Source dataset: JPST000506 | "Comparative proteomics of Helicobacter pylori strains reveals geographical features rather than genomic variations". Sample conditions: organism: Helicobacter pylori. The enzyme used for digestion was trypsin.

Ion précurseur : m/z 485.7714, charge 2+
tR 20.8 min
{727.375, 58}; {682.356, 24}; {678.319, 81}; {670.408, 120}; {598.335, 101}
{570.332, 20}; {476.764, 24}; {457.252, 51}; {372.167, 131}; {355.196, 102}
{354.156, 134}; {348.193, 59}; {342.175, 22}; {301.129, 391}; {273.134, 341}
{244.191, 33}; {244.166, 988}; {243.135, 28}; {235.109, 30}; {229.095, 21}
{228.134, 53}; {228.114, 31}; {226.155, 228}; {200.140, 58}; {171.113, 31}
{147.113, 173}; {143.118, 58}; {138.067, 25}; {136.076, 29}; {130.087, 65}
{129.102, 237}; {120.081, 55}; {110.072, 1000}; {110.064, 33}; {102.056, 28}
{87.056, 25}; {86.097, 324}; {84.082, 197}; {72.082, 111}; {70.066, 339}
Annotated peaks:
P immonium 70.066
K-NH3 immonium 84.082
L/I immonium 86.097
E immonium 102.056
H immonium 110.072
y1-H2O 129.102
y1-NH3 130.087
Y immonium 136.076
y1 147.113
y2-H2O 226.155
internal YA 235.109
internal LE 243.135
y2 244.166
a2 273.134
b2 301.129
internal YAI 348.193
b3-H2O 354.156
y3-H2O 355.196
b3 372.167
p-H2O 2+ 476.764
b5 598.335
y6 670.408
b6 727.375
Proposed peptide: HYAILEPK
Estimated confidence: toss-up, 50%
Alternative assignments: HYALLEPK - toss-up, 50%